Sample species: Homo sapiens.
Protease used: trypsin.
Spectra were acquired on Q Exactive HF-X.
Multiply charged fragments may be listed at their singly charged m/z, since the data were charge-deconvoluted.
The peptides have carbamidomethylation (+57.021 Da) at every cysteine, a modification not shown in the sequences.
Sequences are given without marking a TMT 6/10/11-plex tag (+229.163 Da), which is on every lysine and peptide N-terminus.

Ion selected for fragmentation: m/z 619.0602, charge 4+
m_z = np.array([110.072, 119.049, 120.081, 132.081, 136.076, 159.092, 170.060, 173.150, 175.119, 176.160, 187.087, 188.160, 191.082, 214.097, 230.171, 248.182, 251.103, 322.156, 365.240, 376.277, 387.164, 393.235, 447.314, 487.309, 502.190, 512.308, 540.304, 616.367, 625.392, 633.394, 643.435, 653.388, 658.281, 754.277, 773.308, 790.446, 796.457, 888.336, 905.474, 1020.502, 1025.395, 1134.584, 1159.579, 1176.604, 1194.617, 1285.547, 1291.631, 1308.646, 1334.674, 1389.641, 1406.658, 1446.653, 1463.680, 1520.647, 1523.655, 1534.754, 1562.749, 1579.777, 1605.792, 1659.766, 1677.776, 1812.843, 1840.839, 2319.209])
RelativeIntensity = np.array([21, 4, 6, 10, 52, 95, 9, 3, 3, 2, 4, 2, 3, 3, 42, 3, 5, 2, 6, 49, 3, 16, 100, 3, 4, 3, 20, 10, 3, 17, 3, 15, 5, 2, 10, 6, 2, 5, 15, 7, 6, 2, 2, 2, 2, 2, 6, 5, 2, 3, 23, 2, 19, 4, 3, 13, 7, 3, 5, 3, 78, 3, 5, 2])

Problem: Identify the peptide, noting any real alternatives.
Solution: YFLHDDRDDGVDYWAK
Assignment confidence: very strong, 99%
Alternative assignments: nothing close

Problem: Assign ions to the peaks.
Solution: 110.072 immonium H; 120.081 immonium F; 136.076 immonium Y; 159.092 immonium W; 230.171 tag ion; 365.240 a1; 376.277 y1; 387.164 int DDR; 393.235 b1; 447.314 y2; 502.190 int DDRD; 512.308 a2; 540.304 b2; 616.367 y3-NH3; 625.392 a3; 633.394 y3; 653.388 b3; 790.446 b4; 796.457 y4; 905.474 b5; 1020.502 b6; 1159.579 b7-NH3; 1176.604 b7; 1291.631 b8; 1389.641 b9-NH3; 1406.658 b9; 1446.653 b10-NH3; 1463.680 b10; 1534.754 a11; 1562.749 b11; 1659.766 b12-H2O; 1677.776 b12; 1812.843 a13; 1840.839 b13